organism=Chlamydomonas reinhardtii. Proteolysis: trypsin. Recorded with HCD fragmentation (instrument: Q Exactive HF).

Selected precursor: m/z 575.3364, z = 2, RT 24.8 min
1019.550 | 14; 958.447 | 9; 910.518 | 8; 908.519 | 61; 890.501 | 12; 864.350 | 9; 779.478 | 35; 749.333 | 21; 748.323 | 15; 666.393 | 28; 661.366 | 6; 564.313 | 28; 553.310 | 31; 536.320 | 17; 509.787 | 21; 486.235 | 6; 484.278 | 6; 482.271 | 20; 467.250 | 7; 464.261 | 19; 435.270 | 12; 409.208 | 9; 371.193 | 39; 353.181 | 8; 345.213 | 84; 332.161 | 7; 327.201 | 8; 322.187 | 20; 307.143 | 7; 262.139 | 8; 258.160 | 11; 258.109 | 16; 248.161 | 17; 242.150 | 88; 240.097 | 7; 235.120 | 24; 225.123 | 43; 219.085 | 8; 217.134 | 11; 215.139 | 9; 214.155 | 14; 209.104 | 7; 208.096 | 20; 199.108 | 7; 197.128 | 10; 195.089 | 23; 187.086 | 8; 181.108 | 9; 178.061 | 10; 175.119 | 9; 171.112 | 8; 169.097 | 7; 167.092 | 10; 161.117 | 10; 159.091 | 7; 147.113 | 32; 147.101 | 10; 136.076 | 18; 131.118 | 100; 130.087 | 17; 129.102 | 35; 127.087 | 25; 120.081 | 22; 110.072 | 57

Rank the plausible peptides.
1) LQELLAHPTK, probability 0.99

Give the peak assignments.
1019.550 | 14 y9-NH3; 958.447 | 9 unassigned; 910.518 | 8 unassigned; 908.519 | 61 y8; 890.501 | 12 y8-H2O; 864.350 | 9 unassigned; 779.478 | 35 y7; 749.333 | 21 unassigned; 748.323 | 15 unassigned; 666.393 | 28 y6; 661.366 | 6 unassigned; 564.313 | 28 unassigned; 553.310 | 31 y5; 536.320 | 17 unassigned; 509.787 | 21 y9-H2O++; 486.235 | 6 unassigned; 484.278 | 6 b4; 482.271 | 20 y4; 467.250 | 7 b4-NH3; 464.261 | 19 y4-H2O; 435.270 | 12 internal-LLAH; 409.208 | 9 unassigned; 371.193 | 39 b3; 353.181 | 8 b3-H2O; 345.213 | 84 y3; 332.161 | 7 unassigned; 327.201 | 8 y3-H2O; 322.187 | 20 internal-LAH; 307.143 | 7 unassigned; 262.139 | 8 unassigned; 258.160 | 11 unassigned; 258.109 | 16 internal-QE; 248.161 | 17 y2; 242.150 | 88 b2; 240.097 | 7 internal-QE-H2O; 235.120 | 24 internal-HP; 225.123 | 43 b2-NH3; 219.085 | 8 unassigned; 217.134 | 11 unassigned; 215.139 | 9 unassigned; 214.155 | 14 a2; 209.104 | 7 internal-AH; 208.096 | 20 unassigned; 199.108 | 7 internal-PT; 197.128 | 10 unassigned; 195.089 | 23 unassigned; 187.086 | 8 unassigned; 181.108 | 9 internal-AH-CO; 178.061 | 10 unassigned; 175.119 | 9 unassigned; 171.112 | 8 internal-PT-CO; 169.097 | 7 unassigned; 167.092 | 10 unassigned; 161.117 | 10 unassigned; 159.091 | 7 unassigned; 147.113 | 32 y1; 147.101 | 10 unassigned; 136.076 | 18 unassigned; 131.118 | 100 unassigned; 130.087 | 17 y1-NH3; 129.102 | 35 y1-H2O; 127.087 | 25 unassigned; 120.081 | 22 unassigned; 110.072 | 57 imm H

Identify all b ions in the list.
b2, b3 and b4.

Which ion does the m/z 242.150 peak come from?
Peak m/z 242.150 -> b2: the first 2 residues (LQ), charge 1+.

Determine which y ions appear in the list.
y1, y2, y3, y4, y5, y6, y7 and y8.